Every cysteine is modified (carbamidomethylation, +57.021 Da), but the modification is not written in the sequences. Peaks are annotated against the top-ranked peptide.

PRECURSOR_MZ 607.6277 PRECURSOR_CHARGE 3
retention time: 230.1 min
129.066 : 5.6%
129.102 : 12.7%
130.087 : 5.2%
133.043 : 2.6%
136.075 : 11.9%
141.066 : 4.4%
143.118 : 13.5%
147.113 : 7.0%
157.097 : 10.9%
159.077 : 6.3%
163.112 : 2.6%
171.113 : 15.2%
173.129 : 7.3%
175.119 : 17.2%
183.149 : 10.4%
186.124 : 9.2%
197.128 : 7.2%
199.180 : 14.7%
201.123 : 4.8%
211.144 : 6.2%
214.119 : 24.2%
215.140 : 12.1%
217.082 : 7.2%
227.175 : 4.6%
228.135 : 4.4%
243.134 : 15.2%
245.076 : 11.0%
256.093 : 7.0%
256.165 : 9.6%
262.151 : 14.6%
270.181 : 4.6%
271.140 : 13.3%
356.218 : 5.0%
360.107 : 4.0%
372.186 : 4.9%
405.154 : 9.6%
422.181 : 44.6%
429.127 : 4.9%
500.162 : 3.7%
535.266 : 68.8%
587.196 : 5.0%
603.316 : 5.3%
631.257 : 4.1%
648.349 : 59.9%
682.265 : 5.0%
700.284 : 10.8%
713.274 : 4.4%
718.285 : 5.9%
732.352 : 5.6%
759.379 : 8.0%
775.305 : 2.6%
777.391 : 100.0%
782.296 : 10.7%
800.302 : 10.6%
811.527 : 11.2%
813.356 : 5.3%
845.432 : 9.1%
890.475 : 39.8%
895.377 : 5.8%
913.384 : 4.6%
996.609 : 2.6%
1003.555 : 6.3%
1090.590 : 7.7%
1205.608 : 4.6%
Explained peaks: y_6 = 777.391, y_4 = 535.266, y_5 = 648.349, y_3 = 422.181, y_7 = 890.475, b_2 = 214.119, y_1 = 175.119, int. IE = 243.134, int. LG = 171.113, int. LI-CO = 199.180, y_2 = 262.151, int. LG-CO = 143.118, b_3 = 271.140, int. IE-CO = 215.140, int. DE = 245.076, b_8-H2O = 800.302, y_3-NH3 = 405.154, a_2 = 186.124, y_6-H2O = 759.379, y_9 = 1090.590, int. SL-CO = 173.129, int. TD = 217.082, int. GT = 159.077, y_8 = 1003.555, y_10++ = 603.316, int. LIE = 356.218, b_4 = 372.186, int. SL = 201.123, int. LI = 227.175, y_10 = 1205.608, b_9-H2O = 913.384, b_7-H2O = 713.274, int. GT-H2O = 141.066, int. DED = 360.107, C(cam) immonium = 133.043
Putative peptide: (carb)-GLGTDEDSLIEIICSR
Assignment confidence: 0.99
Monoisotopic mass: 1819.8622 Da
Error: -0.5 ppm
Share of listed intensity explained: 75%
Backbone bonds with an ion: 13 of 15

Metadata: The specimen is from Homo sapiens. Recorded for this sample: material: cell line; strain: OVCAR3. Digestion protease: trypsin. Fragmentation was done with HCD.